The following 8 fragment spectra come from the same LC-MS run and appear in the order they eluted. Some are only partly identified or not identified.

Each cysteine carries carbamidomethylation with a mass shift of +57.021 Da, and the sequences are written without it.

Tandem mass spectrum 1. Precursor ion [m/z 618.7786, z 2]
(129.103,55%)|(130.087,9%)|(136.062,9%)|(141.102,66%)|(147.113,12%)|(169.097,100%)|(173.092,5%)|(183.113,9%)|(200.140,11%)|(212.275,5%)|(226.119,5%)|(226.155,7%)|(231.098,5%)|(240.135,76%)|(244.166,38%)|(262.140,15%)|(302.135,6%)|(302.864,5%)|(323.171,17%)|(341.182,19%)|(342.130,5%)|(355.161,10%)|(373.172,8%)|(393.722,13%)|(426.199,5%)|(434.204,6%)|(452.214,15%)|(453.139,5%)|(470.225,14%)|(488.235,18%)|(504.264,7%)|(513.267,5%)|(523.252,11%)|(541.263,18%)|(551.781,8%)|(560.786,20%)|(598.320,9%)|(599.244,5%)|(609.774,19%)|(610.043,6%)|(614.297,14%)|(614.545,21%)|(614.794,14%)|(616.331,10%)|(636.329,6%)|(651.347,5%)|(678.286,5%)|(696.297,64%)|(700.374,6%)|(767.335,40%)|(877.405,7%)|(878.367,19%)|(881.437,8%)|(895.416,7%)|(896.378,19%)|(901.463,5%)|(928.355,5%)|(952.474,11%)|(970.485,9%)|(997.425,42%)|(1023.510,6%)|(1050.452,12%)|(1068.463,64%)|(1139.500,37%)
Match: PAATEAPSST[Phospho]PK (prob. 55%); else PAATEAPSS[Phospho]TPK (prob. 30%); else PAATEAPS[Phospho]STPK (prob. 10%)
The doubt is over which residue is modified.
Observed mass: 1235.543 Da
Peak identities (best match):
129.103  y1-H2O
130.087  y1-NH3
141.102  a2
147.113  y1
169.097  b2
173.092  internal AT
226.155  y2-H2O
231.098  internal TE
240.135  b3
244.166  y2
302.135  internal ATE
323.171  b4-H2O
341.182  b4
373.172  internal AATE
452.214  b5-H2O
453.139  internal PSST[Phospho]
470.225  b5
513.267  a6
523.252  b6-H2O
541.263  b6
598.320  y6-H3PO4
599.244  y5
609.774  p-H2O++
678.286  y6-H2O
696.297  y6
767.335  y7
878.367  y8-H2O
895.416  b10-H3PO4
896.378  y8
970.485  y10-H3PO4
997.425  y9
1050.452  y10-H2O
1068.463  y10
1139.500  y11

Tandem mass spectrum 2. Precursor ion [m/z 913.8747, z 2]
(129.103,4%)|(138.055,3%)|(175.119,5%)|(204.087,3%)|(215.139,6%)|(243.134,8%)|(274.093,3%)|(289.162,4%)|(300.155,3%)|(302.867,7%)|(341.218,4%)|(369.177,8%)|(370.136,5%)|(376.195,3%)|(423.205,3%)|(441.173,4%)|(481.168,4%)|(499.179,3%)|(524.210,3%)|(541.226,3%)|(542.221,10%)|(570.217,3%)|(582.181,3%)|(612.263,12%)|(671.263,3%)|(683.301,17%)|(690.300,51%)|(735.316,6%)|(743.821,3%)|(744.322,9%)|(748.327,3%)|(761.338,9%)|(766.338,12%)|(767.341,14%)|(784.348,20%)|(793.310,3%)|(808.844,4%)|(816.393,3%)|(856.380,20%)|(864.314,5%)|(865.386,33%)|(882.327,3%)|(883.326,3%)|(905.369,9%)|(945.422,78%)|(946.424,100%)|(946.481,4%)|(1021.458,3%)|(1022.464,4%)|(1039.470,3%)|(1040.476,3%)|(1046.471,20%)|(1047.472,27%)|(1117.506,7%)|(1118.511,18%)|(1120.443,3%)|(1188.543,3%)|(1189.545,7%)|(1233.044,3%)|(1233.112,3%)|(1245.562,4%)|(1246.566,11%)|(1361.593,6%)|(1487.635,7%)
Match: IEGS[Phospho]N[Deamidated]GAATPSAPCGSGGR (prob. 90%)
Backbone bonds with an ion: 12 of 18
Observed mass: 1825.735 Da
Peak identities:
175.119  y1
215.139  a2
243.134  b2
289.162  y3
300.155  b3
369.177  b4-H3PO4
376.195  y4
541.226  b6-H3PO4
582.181  b5
612.263  b7-H3PO4
683.301  b8-H3PO4
690.300  y7
743.821  y17-H3PO4++
761.338  y8
784.348  b9-H3PO4
864.314  b9-H2O
882.327  b9
883.326  b9 13C
945.422  y10
1039.470  b12-H3PO4
1040.476  b12-H3PO4 13C
1046.471  y11
1117.506  y12
1188.543  y13
1245.562  y14

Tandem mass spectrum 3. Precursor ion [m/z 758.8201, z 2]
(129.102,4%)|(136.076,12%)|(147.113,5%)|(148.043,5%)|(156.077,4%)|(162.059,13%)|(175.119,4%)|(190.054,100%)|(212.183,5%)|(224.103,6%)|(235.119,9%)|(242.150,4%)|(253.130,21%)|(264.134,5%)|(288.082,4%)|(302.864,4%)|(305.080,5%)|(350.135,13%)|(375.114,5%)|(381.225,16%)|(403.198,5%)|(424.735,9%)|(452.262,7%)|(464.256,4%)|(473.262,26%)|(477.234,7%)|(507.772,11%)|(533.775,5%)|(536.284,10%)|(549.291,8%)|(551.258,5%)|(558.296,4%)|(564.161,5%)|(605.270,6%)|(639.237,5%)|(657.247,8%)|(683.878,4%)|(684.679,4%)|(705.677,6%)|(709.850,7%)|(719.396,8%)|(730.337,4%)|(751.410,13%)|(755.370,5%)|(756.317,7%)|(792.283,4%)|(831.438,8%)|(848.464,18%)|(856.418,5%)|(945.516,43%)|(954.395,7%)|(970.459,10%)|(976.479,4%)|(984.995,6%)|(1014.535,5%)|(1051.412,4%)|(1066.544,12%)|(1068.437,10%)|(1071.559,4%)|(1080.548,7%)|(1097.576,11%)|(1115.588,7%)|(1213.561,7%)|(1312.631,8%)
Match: EGYVNTDS[Phospho]GPELR (prob. 75%); else EGYVNT[Phospho]DSGPELR (prob. 15%)
The doubt is over which residue is modified.
Observed mass: 1515.626 Da
Peak identities (best match):
136.076  Y immonium
175.119  y1
350.135  b3
755.370  y7-H3PO4
856.418  y8-H3PO4
954.395  y8
970.459  y9-H3PO4
1051.412  y9-NH3
1068.437  y9

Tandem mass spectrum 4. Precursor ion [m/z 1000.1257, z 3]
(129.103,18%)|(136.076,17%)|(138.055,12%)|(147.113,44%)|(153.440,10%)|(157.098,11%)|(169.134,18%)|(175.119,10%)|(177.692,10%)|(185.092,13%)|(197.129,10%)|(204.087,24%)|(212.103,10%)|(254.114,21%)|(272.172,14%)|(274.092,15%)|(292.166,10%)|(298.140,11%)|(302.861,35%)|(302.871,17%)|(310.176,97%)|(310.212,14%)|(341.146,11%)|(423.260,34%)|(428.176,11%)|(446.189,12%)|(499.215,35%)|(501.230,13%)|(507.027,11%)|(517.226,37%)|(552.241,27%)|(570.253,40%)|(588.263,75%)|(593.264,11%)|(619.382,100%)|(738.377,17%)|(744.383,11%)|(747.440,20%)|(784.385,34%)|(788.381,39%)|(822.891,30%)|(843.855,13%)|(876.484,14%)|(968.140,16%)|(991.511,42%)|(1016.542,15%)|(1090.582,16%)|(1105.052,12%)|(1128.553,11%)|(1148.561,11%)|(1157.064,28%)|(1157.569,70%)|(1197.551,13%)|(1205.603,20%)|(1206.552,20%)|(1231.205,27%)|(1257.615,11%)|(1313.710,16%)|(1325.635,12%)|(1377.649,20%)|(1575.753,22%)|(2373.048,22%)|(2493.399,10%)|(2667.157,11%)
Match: SPSSSAAPVSSGLQS[Phospho]PTGDDVDEQPVIYK (prob. 98%)
Backbone bonds with an ion: 17 of 28
Observed mass: 2997.355 Da
Peak identities:
129.103  y1-H2O
136.076  Y immonium
147.113  y1
157.098  a2
169.134  internal PV-CO
185.092  b2
197.129  internal PV
254.114  b3-H2O
292.166  y2-H2O
310.176  y2
310.212  internal PVI
341.146  b4-H2O
423.260  y3
428.176  b5-H2O
446.189  b5
499.215  b6-H2O
501.230  internal PSSSAA
517.226  b6
570.253  b7-H2O
588.263  b7
619.382  y5
747.440  y6
784.385  b9
788.381  y14++
822.891  y15-H3PO4++
876.484  y7
991.511  y8
1090.582  y9
1128.553  b13
1157.064  y22-H3PO4++
1157.569  y22-H3PO4++ 13C
1197.551  y22-NH3++
1205.603  y10
1325.635  b15-H3PO4
1377.649  y12
1575.753  y14

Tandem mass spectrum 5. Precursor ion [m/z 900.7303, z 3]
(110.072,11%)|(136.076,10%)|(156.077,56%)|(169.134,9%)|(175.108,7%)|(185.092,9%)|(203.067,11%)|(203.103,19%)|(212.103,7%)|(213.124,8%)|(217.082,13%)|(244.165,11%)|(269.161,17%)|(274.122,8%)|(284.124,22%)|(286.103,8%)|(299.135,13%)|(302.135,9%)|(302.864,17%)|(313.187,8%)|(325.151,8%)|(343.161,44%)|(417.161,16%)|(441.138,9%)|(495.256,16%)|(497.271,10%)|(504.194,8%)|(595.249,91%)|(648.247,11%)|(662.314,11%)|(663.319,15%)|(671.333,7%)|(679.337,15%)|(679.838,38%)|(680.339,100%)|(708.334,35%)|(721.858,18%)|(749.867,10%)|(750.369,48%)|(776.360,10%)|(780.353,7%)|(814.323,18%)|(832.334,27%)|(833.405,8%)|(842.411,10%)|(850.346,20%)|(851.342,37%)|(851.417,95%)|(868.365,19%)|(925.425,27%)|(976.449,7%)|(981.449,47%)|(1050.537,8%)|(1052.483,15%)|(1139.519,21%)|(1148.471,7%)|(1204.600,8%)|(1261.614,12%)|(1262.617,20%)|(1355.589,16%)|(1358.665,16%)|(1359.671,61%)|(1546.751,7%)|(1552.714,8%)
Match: DSVDSGSTTPNSPVSESALCIPSS[Phospho]PK isolated at M+1 (prob. 95%)
Backbone bonds with an ion: 15 of 25
Observed mass: 2699.169 Da (M+1 peak)
Peak identities:
203.067  b2
244.165  y2
284.124  b3-H2O
299.135  internal PNS
302.135  b3
313.187  y3-H3PO4
417.161  b4
495.256  internal PNSPV
497.271  y5-H3PO4
504.194  b5
595.249  y5
648.247  b7
708.334  y6
776.360  y14++
832.334  b9-H2O
850.346  b9
851.342  y7-NH3
868.365  y7
925.425  y17++
981.449  y8
1052.483  y9
1139.519  y10
1148.471  b12
1355.589  y12

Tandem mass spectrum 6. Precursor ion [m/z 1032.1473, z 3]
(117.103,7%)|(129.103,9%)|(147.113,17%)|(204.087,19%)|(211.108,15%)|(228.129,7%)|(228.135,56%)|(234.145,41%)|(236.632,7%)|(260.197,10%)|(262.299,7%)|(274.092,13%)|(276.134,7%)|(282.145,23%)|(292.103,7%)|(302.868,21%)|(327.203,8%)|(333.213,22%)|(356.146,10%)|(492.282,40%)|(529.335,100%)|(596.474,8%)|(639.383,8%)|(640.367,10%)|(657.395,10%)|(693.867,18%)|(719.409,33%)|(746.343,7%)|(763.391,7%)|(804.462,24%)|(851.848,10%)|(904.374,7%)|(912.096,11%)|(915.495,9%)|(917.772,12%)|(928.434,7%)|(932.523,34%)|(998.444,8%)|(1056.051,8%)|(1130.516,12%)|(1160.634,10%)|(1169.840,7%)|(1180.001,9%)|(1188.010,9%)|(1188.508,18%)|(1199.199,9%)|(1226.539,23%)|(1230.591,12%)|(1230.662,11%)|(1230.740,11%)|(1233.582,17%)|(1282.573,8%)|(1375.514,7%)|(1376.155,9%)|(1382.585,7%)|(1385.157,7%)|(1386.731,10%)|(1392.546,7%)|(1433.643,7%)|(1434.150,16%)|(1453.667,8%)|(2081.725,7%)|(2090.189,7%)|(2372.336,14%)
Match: VQPPSPLPSSM[Oxidation]DSNSS[Phospho]PEEVQFQPVVSK isolated at M+1 (prob. 60%); else VQPPSPLPSSM[Oxidation]DSNS[Phospho]SPEEVQFQPVVSK isolated at M+1 (prob. 15%)
The doubt is over which residue is modified.
Observed mass: 3093.420 Da (M+1 peak)
Peak identities (best match):
129.103  y1-H2O
147.113  y1
211.108  b2-NH3
228.135  b2
234.145  y2
276.134  internal QF
282.145  internal PPS
333.213  y3
356.146  internal PEE
492.282  internal PPSPL
529.335  y5
639.383  y6-H2O
640.367  y6-NH3
657.395  y6
693.867  y12++
719.409  b7
804.462  y7
915.495  y8-NH3
932.523  y8
1160.634  y10
1188.010  y21++
1188.508  y21++ 13C
1386.731  y12
1433.643  y26++
1434.150  y26++ 13C
1453.667  b14

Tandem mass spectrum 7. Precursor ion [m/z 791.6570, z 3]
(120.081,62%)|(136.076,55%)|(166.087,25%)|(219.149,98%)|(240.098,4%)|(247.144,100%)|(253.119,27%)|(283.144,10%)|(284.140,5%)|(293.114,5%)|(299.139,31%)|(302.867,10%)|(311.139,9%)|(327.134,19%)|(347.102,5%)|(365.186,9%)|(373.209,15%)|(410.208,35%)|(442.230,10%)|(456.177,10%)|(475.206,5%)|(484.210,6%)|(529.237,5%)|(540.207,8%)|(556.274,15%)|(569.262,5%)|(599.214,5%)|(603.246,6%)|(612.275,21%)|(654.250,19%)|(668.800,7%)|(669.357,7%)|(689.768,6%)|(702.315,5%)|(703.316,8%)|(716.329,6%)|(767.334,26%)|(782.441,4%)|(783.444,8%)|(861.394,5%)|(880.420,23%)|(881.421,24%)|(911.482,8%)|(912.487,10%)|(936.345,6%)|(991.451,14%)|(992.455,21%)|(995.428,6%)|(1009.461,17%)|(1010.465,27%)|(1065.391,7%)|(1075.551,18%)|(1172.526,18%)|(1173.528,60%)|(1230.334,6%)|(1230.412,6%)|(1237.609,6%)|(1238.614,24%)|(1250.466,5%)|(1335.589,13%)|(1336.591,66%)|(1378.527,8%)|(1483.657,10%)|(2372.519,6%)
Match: RNEET[Phospho]PEEGQQPWLCGESF (prob. 98%)
Backbone bonds with an ion: 8 of 18
Observed mass: 2371.949 Da
Peak identities:
120.081  F immonium
166.087  y1
253.119  y2
484.210  b8-H3PO4++
529.237  b4
599.214  y5
612.275  b5-H3PO4
689.768  b11++
936.345  b7
995.428  y8
1065.391  b8
1250.466  b10
1378.527  b11

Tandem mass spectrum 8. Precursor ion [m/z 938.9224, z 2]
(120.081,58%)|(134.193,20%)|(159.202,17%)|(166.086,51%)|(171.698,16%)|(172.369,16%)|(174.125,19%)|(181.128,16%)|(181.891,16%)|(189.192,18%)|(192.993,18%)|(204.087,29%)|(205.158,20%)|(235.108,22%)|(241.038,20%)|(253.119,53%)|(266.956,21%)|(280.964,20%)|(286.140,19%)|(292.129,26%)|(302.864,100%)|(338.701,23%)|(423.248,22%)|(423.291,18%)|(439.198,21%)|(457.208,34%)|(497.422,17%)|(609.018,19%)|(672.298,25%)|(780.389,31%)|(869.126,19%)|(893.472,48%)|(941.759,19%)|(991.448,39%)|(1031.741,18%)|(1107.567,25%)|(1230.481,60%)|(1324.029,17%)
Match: LGDVS[Phospho]PTQIDVSQFGSF (prob. 75%); else LGDVSPT[Phospho]QIDVSQFGSF (prob. 15%)
The doubt is over which residue is modified.
Observed mass: 1875.830 Da
Peak identities (best match):
120.081  F immonium
166.086  y1
235.108  y2-H2O
253.119  y2
286.140  b3
292.129  y3-H2O
439.198  y4-H2O
457.208  y4
672.298  y6
780.389  b8-H3PO4
893.472  b9-H3PO4
991.448  b9
1107.567  b11-H3PO4

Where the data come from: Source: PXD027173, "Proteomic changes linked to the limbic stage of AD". This one is from Homo sapiens. Experimental condition: material: brain tissue, entorhinal cortex; clinical group: Alzheimer's disease (Braak stage III-IV); extract: Fe(III)-IMAC phosphopeptide enrichment. The protease used was trypsin. Instrument: Q Exactive HF (fragmentation by HCD).